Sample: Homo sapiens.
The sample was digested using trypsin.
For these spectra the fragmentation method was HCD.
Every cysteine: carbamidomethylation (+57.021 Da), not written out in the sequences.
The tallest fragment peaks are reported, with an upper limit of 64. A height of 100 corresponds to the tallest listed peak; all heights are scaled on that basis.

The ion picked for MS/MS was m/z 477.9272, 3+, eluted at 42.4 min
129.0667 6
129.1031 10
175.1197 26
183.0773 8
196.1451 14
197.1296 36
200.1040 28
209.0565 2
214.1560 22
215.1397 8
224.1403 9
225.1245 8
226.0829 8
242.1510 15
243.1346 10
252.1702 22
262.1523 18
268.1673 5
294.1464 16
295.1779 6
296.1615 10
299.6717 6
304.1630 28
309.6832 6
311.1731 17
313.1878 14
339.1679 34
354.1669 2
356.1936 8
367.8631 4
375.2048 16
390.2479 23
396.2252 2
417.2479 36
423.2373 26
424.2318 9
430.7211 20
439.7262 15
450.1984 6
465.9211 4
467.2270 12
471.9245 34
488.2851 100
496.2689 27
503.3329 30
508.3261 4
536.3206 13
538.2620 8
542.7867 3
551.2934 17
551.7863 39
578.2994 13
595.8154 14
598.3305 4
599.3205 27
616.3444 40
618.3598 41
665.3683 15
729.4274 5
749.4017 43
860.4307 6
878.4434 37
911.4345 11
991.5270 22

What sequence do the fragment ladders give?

Precursor m/z 477.9272, charge 3+, neutral mass 1430.760 Da.

With water plus a proton (19.018) as the starting point, the y ladder from the C-terminus reads:
y1 175.1197: +156.1019 = R
y2 262.1523: +87.0326 = S
y3 390.2479: +128.0956 = K
y4 503.3329: +113.0850 = L/I
y5 618.3598: +115.0269 = D
y6 749.4017: +131.0419 = M
y7 878.4434: +129.0417 = E
y8 991.5270: +113.0836 = L/I
MH+ minus the last y ion: 440.24 = an unresolved gap

We read the b series from the N-terminus, starting from a proton (1.007):
b2 242.1510: +241.1437 = possibly L/I + Q (order not shown)
b3 313.1878: +71.0368 = A

From b 313.1878, y 991.5270 and the neutral mass: 128.06 = Q

The steps fix [gap 241.1437]AQLEMDLKSR, where a mass stands for residues that they leave open. Read L as L or I.

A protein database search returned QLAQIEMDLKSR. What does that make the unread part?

QL weighs 241.143, for the gap of 241.1437.
Total: 1430.755 Da calculated, 1430.760 Da from the precursor.

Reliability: 99%
What each peak is: y6 at 749.40; y5 at 618.36; y9-NH3^2 at 551.79; y7 at 878.44; precursor-H2O^3 at 471.92; y4 at 503.33; int. AQ at 200.10; y8^2 at 496.27; b4-H2O at 423.24; y1 at 175.12; y3 at 390.25; a2 at 214.16; y4^2 at 252.17; y8 at 991.53; y7-H2O^2 at 430.72; y2 at 262.15; y9-H2O^2 at 551.29; y6^2 at 375.20; b2 at 242.15; y7^2 at 439.73; b6-H2O at 665.37; b3 at 313.19; y10^2 at 595.82; b5-H2O at 536.32; b8-H2O at 911.43; int. IE at 243.13; b3-NH3 at 296.16; b2-H2O at 224.14; b2-NH3 at 225.12; int. IE-CO at 215.14; y5^2 at 309.68; b3-H2O at 295.18; y7-H2O at 860.43